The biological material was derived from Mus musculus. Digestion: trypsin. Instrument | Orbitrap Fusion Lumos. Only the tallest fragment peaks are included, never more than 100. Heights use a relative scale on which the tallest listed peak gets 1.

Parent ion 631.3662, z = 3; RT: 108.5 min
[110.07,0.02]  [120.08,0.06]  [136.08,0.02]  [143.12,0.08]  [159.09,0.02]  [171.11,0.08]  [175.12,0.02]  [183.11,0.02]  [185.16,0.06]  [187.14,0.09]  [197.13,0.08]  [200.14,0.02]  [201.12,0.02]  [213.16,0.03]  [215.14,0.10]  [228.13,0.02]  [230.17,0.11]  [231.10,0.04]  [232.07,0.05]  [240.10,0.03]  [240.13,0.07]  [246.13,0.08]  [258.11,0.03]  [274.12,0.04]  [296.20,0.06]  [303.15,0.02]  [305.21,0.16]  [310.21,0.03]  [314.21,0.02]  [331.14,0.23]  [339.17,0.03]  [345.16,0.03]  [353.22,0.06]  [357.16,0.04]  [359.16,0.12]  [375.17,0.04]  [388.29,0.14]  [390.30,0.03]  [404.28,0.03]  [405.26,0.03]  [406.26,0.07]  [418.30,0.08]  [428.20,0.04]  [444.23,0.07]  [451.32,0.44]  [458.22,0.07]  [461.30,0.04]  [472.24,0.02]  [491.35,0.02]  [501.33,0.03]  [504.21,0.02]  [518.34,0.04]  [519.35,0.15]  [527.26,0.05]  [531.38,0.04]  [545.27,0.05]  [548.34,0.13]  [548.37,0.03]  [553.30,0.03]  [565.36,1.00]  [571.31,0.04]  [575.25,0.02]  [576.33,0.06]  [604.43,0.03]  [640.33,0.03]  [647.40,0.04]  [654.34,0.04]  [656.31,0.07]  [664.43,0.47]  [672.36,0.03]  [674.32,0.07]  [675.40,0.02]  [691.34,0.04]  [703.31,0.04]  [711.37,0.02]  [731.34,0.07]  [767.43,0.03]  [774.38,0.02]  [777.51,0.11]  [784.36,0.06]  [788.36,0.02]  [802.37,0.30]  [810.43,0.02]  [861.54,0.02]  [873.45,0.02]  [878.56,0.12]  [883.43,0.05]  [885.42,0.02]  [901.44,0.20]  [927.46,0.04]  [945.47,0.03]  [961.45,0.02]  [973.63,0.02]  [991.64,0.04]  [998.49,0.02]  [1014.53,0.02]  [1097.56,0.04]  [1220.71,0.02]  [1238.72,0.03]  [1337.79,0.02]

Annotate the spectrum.
451.32 -> y1, 565.36 -> y2, 664.43 -> y3, 777.51 -> y4, 878.56 -> y5, 991.64 -> y6, 171.11 -> b2, 331.14 -> b3, 444.23 -> b4, 545.27 -> b5, 674.32 -> b6, 802.37 -> b7, 901.44 -> b8, 1014.53 -> b9, 548.34 -> y2-17, 647.40 -> y3-17, 861.54 -> y5-17, 973.63 -> y6-18, 527.26 -> b5-18, 656.31 -> b6-18, 784.36 -> b7-18, 883.43 -> b8-18, 1097.56 -> b10-18, 143.12 -> a2, 303.15 -> a3, 774.38 -> a7, 873.45 -> a8, 185.16 -> internal VL-28, 187.14 -> internal IT-28, 197.13 -> internal IT-18, 200.14 -> internal QV-28, 213.16 -> internal VL, 215.14 -> internal IT, 228.13 -> internal QV, 231.10 -> internal TE, 232.07 -> internal AC[+57.0215], 240.10 -> internal EQ-18, 246.13 -> internal C[+57.0215]I-28, 258.11 -> internal EQ, 274.12 -> internal C[+57.0215]I, 296.20 -> internal VLT-18, 314.21 -> internal VLT, 345.16 -> internal AC[+57.0215]I, 357.16 -> internal C[+57.0215]IT-18, 359.16 -> internal TEQ, 375.17 -> internal C[+57.0215]IT, 458.22 -> internal TEQV, 472.24 -> internal ITEQ, 504.21 -> internal C[+57.0215]ITE, 305.21 -> whole tag

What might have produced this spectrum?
{"VAC[+57.0215]ITEQVLTLVNK[+304.2071]": "near certain, 99%"}

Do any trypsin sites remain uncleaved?
None.

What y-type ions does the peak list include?
y1, y2, y3, y4, y5 and y6.